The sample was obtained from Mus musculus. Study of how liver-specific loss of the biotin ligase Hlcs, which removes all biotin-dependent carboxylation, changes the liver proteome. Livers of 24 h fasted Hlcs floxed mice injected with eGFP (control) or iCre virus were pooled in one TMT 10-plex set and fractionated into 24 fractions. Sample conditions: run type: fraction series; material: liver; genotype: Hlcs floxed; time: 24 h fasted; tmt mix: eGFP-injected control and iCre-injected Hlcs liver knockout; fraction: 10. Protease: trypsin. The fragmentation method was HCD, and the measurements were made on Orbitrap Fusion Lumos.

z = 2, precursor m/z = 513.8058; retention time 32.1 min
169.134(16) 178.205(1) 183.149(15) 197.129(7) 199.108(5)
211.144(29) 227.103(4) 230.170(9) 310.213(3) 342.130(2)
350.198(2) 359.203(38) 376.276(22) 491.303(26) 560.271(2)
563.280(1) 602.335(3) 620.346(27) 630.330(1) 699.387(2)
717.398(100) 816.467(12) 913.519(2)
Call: IPVPEDK(tmt) [0.99]
Formula: C44[13C]4H80N9[15N]O14 | Calculated mass: 1025.5960 Da | Source protein: ATP synthase peripheral stalk subunit d, mitochondrial (Atp5pd, Q9DCX2) | Protein's organism: Mus musculus | Observed mass: 1025.597 Da
Peak assignments:
mz,ion
376.28,y1
491.30,y2
620.35,y3
717.40,y4
359.20,y4²⁺
816.47,y5
913.52,y6
211.14,b2
310.21,b3
602.34,y3-H2O
699.39,y4-H2O
350.20,y4-H2O²⁺
183.15,a2
169.13,internal-PV-CO
197.13,internal-PV
199.11,internal-PE-CO
227.10,internal-PE
342.13,internal-PED
230.17,whole tag